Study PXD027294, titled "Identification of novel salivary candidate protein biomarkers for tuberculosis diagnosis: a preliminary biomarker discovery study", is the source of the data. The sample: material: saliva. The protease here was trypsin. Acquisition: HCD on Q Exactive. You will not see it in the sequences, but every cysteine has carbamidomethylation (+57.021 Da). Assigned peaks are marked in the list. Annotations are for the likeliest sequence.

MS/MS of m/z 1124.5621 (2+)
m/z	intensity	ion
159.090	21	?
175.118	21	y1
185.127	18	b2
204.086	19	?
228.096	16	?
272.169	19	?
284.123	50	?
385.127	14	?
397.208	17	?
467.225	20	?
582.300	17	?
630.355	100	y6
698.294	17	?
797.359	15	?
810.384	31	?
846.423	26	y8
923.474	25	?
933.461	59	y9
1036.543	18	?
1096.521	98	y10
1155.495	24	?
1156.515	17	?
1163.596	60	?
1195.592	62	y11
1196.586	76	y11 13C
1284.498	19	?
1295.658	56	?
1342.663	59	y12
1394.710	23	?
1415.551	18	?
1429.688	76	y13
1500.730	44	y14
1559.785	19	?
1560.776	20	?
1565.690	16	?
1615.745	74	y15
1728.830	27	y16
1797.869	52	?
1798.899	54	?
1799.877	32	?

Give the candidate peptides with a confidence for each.
ALTSFLDASFVYSSEPSLASR
Confidence in the match: 99%

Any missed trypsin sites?
None.

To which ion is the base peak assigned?
Peak m/z 630.355 -> y6: the last 6 residues (PSLASR), charge 1+.

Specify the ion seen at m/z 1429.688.
m/z 1429.688 is labelled y13, which refers to the last 13 residues (SFVYSSEPSLASR), charge 1+.